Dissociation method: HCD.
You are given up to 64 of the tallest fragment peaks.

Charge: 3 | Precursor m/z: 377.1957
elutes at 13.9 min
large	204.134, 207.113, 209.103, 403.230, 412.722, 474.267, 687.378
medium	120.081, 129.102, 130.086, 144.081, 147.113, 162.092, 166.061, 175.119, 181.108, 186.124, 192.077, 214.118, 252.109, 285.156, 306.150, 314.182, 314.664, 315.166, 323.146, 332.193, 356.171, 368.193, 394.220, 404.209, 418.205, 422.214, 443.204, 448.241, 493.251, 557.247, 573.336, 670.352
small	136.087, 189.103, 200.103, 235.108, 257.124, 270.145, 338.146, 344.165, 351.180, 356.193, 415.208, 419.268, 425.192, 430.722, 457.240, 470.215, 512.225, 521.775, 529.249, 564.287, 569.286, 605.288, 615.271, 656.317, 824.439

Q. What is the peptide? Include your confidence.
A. SFAHNVAAQGK 0.99

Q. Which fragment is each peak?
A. [(120.081, "F immonium"), (129.102, "y1-H2O+"), (130.086, "y1-NH3+"), (147.113, "y1+"), (181.108, "internal-AH-CO"), (186.124, "y2-H2O+"), (200.103, "internal-AQ"), (204.134, "y2+"), (207.113, "a2+"), (209.103, "internal-AH"), (214.118, "internal-NV"), (235.108, "b2+"), (252.109, "internal-HN"), (257.124, "internal-AQG"), (285.156, "internal-NVA"), (314.182, "y3-H2O+"), (315.166, "y3-NH3+"), (323.146, "internal-AHN"), (332.193, "y3+"), (351.180, "internal-HNV"), (356.171, "internal-FAH"), (356.193, "internal-NVAA"), (403.230, "y4+"), (404.209, "y8-NH3++"), (412.722, "y8++"), (415.208, "a4+"), (422.214, "internal-AHNV"), (425.192, "b4-H2O+"), (443.204, "b4+"), (448.241, "y9++"), (457.240, "y5-NH3+"), (470.215, "internal-FAHN"), (474.267, "y5+"), (521.775, "y10++"), (529.249, "a5+"), (557.247, "b5+"), (573.336, "y6+"), (656.317, "b6+"), (670.352, "y7-NH3+"), (687.378, "y7+"), (824.439, "y8+")]